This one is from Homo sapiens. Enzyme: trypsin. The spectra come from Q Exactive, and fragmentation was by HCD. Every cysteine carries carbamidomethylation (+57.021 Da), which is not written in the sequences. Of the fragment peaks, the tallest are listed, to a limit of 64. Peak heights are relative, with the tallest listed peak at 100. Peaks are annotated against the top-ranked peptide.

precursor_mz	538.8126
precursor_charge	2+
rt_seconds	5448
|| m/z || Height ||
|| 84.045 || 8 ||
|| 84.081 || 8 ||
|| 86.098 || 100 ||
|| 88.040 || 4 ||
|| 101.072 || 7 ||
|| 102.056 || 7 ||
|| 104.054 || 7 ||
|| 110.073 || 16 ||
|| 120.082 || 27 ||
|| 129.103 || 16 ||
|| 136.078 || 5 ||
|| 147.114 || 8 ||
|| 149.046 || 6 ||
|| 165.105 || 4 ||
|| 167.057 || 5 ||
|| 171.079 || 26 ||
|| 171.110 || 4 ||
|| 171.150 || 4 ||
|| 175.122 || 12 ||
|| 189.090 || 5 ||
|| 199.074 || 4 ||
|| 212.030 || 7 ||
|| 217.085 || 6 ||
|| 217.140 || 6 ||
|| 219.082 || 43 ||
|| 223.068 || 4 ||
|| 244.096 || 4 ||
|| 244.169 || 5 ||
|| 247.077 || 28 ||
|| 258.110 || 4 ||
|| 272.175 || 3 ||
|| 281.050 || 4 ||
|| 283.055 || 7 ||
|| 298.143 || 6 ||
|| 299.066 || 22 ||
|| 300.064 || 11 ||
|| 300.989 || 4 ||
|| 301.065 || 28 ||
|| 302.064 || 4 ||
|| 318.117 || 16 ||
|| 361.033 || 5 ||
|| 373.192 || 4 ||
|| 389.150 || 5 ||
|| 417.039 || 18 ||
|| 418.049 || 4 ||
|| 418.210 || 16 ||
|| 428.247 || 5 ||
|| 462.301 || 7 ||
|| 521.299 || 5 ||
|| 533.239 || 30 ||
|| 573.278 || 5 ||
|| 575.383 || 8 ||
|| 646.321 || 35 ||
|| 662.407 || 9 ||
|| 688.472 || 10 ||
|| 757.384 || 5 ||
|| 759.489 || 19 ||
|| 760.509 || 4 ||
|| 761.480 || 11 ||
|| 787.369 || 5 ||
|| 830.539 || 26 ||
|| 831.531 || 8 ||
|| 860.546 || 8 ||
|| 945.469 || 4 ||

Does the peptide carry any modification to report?
No modifications to list.

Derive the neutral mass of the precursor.
M = (m/z − 1.00728) × 2 = 1075.611 Da.

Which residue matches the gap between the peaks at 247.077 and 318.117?
The spacing comes out at 71.040. That corresponds to alanine (A), residue mass 71.037.

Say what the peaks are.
[(147.114, "y1"), (462.301, "y4"), (575.383, "y5"), (688.472, "y6"), (759.489, "y7"), (830.539, "y8"), (247.077, "b2"), (318.117, "b3"), (389.150, "b4"), (129.103, "y1-H2O"), (88.040, "a1"), (219.082, "a2"), (84.081, "imm. K-NH3"), (86.098, "imm. L/I"), (104.054, "imm. M")]

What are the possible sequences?
DMAALLTTIK - 99%

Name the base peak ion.
It is imm. L/I at m/z 86.098: the immonium ion of leucine or isoleucine.

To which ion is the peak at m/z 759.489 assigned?
For m/z 759.489, the assignment is y7: the last 7 residues (ALLTTIK), charge 1+.